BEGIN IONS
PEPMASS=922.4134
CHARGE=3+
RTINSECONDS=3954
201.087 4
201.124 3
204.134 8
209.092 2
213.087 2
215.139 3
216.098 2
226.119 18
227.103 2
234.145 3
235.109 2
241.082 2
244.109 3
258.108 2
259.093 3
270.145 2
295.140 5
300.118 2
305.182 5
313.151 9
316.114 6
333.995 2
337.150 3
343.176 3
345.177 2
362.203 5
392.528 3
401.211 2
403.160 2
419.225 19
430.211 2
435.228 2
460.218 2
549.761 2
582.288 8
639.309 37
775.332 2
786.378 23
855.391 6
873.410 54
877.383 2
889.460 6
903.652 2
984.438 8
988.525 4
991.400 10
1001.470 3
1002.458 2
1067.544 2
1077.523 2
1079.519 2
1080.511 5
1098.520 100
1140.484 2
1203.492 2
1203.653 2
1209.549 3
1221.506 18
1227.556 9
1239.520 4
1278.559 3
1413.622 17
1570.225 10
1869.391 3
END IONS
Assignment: VGWSTEDTDFTLGEEPQSFGYGGTGK
How sure: firm, 99%
Mods: none
Chemical formula: C122H173N29O45
Matched intensity: 84%
Bond coverage: 17 of 25
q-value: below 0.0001
From protein: Uncharacterized protein (A0A5K4FCX7)
Species: Schistosoma mansoni
Measured neutral mass: 2764.218 Da
Order not fixed by the main ion series: V1-W3, T5-D7, T8-D9, F10-T11, G13-E14, G25-K26
Annotated peaks: {"204.13": "y2", "209.09": "internal EP-H2O", "215.14": "internal TL", "216.10": "internal QS", "226.12": "internal PQ", "227.10": "internal EP", "235.11": "internal SF", "241.08": "internal EE-H2O", "244.11": "internal GW", "259.09": "internal EE", "295.14": "internal PQS-H2O", "305.18": "y3", "313.15": "internal PQS", "316.11": "internal GEE", "343.18": "b3", "345.18": "y4-NH3", "362.20": "y4", "401.21": "y5-H2O", "419.23": "y5", "430.21": "b4", "460.22": "internal PQSF", "549.76": "y11^2", "582.29": "y6", "639.31": "y7", "775.33": "b7", "786.38": "y8", "873.41": "y9", "984.44": "y10-NH3", "991.40": "b9", "1001.47": "y10", "1080.51": "y11-H2O", "1098.52": "y11", "1209.55": "y12-H2O", "1221.51": "b11-H2O", "1227.56": "y12", "1239.52": "b11", "1413.62": "y14"}

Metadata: The specimen is from Schistosoma mansoni. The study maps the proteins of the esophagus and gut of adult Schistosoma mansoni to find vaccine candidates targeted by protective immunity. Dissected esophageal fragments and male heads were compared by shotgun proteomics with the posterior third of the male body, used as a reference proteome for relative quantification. Recorded for this sample: material: esophageal fragment; time: adult, 45 days after mouse infection. Digestion of the proteins employed trypsin.